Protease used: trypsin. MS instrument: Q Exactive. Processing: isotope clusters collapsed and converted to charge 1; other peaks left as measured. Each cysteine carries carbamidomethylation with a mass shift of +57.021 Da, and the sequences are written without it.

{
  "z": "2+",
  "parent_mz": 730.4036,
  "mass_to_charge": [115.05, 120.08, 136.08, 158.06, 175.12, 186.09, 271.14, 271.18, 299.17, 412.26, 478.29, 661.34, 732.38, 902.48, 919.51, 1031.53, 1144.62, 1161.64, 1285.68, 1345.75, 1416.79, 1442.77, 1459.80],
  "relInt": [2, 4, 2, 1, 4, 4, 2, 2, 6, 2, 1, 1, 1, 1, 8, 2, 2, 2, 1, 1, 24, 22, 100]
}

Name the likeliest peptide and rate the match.
(carb)-AAILEGLAAEFRR [good, 90%]

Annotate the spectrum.
115.05 (b(1)); 120.08 (immonium F); 175.12 (y(1)); 186.09 (b(2)); 271.18 (a(3)); 299.17 (b(3)); 412.26 (b(4)); 478.29 (y(3)); 661.34 (y(5)-NH3); 732.38 (y(6)-NH3); 902.48 (y(8)-NH3); 919.51 (y(8)); 1031.53 (y(9)-NH3); 1144.62 (y(10)-NH3); 1161.64 (y(10)); 1285.68 (b(12)); 1345.75 (y(12)); 1459.80 (p)